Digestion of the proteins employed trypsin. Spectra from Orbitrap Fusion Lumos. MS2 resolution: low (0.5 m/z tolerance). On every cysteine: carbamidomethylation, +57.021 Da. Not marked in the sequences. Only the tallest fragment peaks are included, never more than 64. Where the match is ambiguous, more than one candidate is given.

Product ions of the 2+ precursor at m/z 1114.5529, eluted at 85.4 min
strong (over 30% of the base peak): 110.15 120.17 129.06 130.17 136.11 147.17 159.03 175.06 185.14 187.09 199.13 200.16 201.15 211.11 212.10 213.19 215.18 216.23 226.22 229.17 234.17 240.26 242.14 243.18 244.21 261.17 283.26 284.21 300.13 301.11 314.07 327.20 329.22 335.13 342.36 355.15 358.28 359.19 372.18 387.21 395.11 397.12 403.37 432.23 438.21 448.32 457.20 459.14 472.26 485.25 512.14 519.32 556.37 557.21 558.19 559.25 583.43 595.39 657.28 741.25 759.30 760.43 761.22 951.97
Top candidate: VLLDEHQ[Deamidated]LSWDDAWAITSK - speculative; or VLIDEHQ[Deamidated]LSWDDAWAITSK - speculative
Peak identities for the leading candidate:
110.15  immonium H
147.17  y1
159.03  immonium W
185.14  a2
213.19  b2
234.17  y2
335.13  y3
448.32  y4
519.32  y5
951.97  y16(2+)